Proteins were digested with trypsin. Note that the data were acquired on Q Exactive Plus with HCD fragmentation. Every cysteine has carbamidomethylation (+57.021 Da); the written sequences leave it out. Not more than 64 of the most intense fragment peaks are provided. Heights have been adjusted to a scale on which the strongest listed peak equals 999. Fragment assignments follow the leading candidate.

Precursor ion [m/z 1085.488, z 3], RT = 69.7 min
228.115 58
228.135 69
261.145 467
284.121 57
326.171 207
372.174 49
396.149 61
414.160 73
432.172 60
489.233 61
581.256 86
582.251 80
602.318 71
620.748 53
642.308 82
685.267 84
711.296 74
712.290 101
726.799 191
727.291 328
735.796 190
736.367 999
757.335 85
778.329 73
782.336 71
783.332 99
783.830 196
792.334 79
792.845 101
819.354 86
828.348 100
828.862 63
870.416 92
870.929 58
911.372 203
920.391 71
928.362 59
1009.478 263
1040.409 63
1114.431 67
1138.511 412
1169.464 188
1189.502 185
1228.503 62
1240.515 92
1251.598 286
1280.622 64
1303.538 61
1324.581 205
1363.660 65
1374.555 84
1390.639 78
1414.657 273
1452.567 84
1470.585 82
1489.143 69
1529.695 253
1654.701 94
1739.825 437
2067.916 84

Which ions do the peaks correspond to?
261.145 is y2; 284.121 is int ADP; 372.174 is y3-18; 582.251 is b5; 620.748 is b11^2; 685.267 is b12^2; 711.296 is b6; 712.290 is int PSHMQM; 726.799 is b13-18^2; 735.796 is b13^2; 782.336 is b7; 783.332 is b14-18^2; 792.334 is b14^2; 911.372 is b8; 1040.409 is b9; 1169.464 is b10; 1240.515 is b11; 1303.538 is y11; 1374.555 is y12; 1452.567 is b13-18; 1470.585 is b13; 1489.143 is b27-17^2; 1654.701 is b15

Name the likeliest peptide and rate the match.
{"VDEHTEAEEEAETLALLADPSHMQMSELE": "high"}